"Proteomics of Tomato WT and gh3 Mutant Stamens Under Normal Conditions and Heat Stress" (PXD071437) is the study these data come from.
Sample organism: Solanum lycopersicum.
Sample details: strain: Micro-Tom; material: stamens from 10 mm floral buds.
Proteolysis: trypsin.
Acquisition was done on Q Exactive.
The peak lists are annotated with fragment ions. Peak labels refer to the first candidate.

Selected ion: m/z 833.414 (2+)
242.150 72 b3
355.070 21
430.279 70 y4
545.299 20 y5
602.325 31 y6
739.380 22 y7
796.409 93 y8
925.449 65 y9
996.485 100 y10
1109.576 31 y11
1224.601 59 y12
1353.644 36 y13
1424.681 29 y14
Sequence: AAVAEDLAEGHGDVGVR
Estimated confidence: 99%
Close rivals: none close
Modified residues: none
Monoisotopic mass: 1664.8118 Da
Share of listed intensity explained: 97%
Bonds covered: 11 of 16
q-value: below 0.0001
Source protein: Malic enzyme (A0A3Q7EKQ6)
Position in protein: 582-598